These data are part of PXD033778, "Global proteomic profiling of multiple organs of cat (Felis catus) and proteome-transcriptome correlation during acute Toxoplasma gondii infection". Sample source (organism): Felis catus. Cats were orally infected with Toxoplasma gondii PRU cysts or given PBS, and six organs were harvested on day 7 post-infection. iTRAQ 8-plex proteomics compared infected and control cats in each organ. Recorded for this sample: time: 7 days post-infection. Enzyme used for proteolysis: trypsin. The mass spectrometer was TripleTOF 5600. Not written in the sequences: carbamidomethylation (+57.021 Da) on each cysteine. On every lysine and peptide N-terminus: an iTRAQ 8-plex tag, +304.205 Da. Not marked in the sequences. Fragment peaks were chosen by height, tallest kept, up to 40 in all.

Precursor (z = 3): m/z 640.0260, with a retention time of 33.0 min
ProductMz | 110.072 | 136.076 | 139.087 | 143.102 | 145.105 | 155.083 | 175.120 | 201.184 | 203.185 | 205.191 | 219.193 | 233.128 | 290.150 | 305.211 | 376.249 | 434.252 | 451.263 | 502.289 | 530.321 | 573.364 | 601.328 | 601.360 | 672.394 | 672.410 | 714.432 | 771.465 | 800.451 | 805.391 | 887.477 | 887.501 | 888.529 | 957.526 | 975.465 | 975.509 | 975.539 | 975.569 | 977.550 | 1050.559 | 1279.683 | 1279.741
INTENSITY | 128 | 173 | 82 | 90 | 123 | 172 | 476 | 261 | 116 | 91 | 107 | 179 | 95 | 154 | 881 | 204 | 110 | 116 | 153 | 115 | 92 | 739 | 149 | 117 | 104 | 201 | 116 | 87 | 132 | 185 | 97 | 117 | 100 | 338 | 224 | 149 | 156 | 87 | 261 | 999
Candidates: {"APGAIGPYSQAVLVDR": "98%"}
PTMs: only the fixed ones
Molecular formula: C79[13C]7H140N23[15N]O25
Theoretical neutral mass: 1917.0627 Da
Precursor mass error: -3.4 ppm
Matched intensity: 47%
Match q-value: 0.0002
Protein's organism: Felis catus
Residues whose order the peaks leave open: P2-G3, A11-V12, L13-V14
Identified fragments:
175.120 y1
290.150 y2
502.289 y4
672.410 y6
800.451 y7
887.501 y8
1050.559 y9
376.249 b1
530.321 b3
601.360 b4
714.432 b5
771.465 b6
573.364 a4
155.083 internal-PG
136.076 imm Y
305.211 tag ion